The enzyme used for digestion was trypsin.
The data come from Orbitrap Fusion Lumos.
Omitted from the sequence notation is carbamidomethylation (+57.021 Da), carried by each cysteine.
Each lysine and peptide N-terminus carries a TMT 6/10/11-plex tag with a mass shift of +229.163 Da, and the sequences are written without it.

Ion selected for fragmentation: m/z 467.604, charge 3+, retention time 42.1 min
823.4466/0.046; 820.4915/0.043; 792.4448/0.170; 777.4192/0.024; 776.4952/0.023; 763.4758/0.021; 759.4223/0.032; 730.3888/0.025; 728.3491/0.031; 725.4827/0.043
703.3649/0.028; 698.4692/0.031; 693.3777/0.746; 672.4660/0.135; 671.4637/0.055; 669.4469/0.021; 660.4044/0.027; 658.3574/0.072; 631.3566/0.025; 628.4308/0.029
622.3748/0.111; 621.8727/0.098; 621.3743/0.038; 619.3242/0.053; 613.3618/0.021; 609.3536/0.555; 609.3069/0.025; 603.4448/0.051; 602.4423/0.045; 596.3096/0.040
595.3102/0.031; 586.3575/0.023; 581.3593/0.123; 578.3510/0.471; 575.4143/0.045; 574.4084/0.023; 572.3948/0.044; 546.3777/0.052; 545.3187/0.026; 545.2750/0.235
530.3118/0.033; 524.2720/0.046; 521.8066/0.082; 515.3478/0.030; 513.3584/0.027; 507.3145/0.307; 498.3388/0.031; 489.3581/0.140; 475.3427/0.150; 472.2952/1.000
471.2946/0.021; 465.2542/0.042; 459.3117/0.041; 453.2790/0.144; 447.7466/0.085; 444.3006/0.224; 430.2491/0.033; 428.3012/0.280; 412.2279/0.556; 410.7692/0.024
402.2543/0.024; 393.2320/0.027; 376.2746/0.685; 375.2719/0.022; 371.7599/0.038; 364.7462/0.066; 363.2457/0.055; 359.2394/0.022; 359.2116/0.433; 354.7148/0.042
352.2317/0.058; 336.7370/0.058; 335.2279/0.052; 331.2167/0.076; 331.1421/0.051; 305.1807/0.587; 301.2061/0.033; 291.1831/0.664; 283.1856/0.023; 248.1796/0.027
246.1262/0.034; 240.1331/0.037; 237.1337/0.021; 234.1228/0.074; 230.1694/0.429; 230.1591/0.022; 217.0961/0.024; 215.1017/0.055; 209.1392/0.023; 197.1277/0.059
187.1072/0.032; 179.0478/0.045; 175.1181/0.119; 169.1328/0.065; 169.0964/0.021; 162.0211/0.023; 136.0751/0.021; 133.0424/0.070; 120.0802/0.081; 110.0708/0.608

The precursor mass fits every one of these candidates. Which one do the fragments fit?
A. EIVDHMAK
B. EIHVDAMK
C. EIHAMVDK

B. The b and y ion matches total 8 for A, 14 for B and 8 for C.

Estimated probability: 0.99
Explained peaks: 472.2952 [b2]; 693.3777 [y4]; 376.2746 [y1]; 110.0708 [Imm-H]; 305.1807 [b3^2]; 412.2279 [b5^2]; 609.3536 [b3]; 578.3510 [y3]; 359.2116 [b1]; 230.1694 [tag ion]; 507.3145 [y2]; 444.3006 [a2]; 792.4448 [y5]; 581.3593 [a3]; 447.7466 [b6^2]; 331.2167 [a1]; 215.1017 [int VD]; 823.4466 [b5]; 354.7148 [b4^2]; 465.2542 [y6^2]; 187.1072 [int VD-CO]; 209.1392 [int HV-CO]; 237.1337 [int HV]